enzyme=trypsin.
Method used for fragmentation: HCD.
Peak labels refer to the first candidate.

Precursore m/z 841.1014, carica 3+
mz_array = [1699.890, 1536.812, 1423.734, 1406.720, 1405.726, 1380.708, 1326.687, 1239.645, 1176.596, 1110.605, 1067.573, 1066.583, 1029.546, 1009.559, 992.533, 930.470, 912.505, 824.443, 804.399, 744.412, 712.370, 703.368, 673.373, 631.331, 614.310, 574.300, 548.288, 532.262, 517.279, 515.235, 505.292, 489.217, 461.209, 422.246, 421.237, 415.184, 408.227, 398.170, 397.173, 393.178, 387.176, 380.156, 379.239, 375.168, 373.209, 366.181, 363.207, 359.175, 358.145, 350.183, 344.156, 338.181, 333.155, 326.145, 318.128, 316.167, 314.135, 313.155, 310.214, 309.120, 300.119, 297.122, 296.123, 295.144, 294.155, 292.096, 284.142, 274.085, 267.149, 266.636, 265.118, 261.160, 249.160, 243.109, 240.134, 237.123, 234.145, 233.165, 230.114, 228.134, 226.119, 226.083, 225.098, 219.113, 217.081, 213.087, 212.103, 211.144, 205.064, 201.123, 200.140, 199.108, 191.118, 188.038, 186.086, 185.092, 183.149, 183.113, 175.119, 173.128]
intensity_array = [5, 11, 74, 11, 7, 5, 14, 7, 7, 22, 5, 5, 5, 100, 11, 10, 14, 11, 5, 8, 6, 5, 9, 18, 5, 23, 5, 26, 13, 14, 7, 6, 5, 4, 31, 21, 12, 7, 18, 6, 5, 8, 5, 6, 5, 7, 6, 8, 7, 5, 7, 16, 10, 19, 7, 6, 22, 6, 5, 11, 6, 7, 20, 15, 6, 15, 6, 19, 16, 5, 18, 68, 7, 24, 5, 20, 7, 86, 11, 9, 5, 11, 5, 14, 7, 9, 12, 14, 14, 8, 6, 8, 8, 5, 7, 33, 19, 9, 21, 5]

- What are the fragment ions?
  175.119,y1
338.181,y2
532.262,y3
266.636,y3^2
631.331,y4
316.167,y4^2
744.412,y5
421.237,y6^2
912.505,y7
1009.559,y8
1110.605,y9
1239.645,y10
1326.687,y11
1423.734,y12
712.370,y12^2
1536.812,y13
1699.890,y14
261.160,b2
408.227,b3
515.235,y3-NH3
614.310,y4-NH3
824.443,y6-NH3
992.533,y8-NH3
1405.726,y12-H2O
1406.720,y12-NH3
804.399,b7-H2O
233.165,a2
183.149,int LP-CO
185.092,int PS
186.086,int AN
191.118,int FA-CO
199.108,int TP
211.144,int LP
212.103,int QT-H2O
217.081,int SE
219.113,int FA
230.114,int QT
237.123,int TY-CO
243.109,int NQ
265.118,int TY
267.149,int FF-CO
294.155,int VH[Carbamidomethyl]
295.144,int FF
296.123,int PSE-H2O
300.119,int SET-H2O
310.214,int PLV
314.135,int PSE
318.128,int SET
326.145,int NQT-H2O
333.155,int FAN
344.156,int NQT
366.181,int FFA
375.168,int QTY-H2O
393.178,int QTY
415.184,int PSET

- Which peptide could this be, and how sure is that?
  IFFANQTYLPSETPAPLVH[Carbamidomethyl]YR
Match confidence: 90%
Close rivals: none in contention